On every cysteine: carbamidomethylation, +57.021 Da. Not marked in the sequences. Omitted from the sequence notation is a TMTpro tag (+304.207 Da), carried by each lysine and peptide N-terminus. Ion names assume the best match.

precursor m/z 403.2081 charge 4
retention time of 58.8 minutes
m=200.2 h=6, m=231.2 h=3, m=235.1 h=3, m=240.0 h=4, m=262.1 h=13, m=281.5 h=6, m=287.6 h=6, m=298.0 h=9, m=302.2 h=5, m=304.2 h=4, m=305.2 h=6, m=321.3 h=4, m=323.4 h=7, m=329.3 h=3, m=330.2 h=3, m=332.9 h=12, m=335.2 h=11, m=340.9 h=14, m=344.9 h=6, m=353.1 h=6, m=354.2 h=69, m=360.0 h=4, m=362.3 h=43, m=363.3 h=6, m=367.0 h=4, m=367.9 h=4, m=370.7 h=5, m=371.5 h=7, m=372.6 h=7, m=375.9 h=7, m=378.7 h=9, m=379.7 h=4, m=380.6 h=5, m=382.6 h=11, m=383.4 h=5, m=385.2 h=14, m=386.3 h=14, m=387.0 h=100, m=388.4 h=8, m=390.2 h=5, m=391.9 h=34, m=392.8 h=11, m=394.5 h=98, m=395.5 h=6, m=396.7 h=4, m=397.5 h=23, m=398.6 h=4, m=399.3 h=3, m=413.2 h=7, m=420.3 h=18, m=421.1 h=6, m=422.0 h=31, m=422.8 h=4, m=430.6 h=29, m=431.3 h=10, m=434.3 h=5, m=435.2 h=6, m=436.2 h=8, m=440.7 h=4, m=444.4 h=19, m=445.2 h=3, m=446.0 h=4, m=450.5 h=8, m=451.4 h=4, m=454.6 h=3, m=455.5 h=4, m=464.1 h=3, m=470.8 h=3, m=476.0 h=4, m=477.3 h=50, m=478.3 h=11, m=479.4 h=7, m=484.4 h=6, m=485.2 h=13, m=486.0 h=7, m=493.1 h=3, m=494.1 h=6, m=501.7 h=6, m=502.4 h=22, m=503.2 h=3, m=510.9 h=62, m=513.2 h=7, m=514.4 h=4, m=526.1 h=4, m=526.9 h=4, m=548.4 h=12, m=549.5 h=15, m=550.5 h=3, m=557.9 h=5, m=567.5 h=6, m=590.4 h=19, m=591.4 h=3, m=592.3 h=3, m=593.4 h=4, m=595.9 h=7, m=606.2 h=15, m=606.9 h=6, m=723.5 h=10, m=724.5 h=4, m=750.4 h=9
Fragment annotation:
m/z 510.9: y8++
m/z 477.3: b2
m/z 362.3: y6++
m/z 430.6: y7++
m/z 590.4: b3
m/z 444.4: b5++
m/z 420.3: b1
m/z 606.2: b8++
m/z 549.5: b7++
m/z 262.1: y2
m/z 478.3: b2 M+1
m/z 723.5: y6
m/z 750.4: b4
m/z 378.7: y9+++
m/z 450.5: b9+++
m/z 513.2: y4
m/z 421.1: b1 M+1
m/z 724.5: y6 M+1
m/z 591.4: b3 M+1
m/z 399.3: y3
Peptide: N(+0.98)GLCHPLNHSR - 0.99
Mass error: -5.1 ppm | Matched intensity: 30% | From protein: Ankyrin repeat and LEM domain-containing protein 2 (ANKLE2, Q86XL3) | Order not shown by the fragments: P6-L7, S10-R11

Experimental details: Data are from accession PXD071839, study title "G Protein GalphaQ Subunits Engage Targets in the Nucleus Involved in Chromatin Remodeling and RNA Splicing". Source organism: Homo sapiens. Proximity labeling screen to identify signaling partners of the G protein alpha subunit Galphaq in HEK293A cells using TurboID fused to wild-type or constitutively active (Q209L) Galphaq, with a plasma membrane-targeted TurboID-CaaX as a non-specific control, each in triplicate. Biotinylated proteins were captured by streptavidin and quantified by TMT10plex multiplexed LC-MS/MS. The sample: strain: HEK293A; material: cells; extract: streptavidin pulldown of biotinylated proteins; multiplexed conditions: Galphaq(Q209L)-TurboID, Galphaq(wild type)-TurboID, TurboID-CaaX control. Enzymatic digestion was performed using trypsin. How were the spectra acquired? On Orbitrap Fusion, using CID. Expect fragment mass errors of up to 0.5 m/z.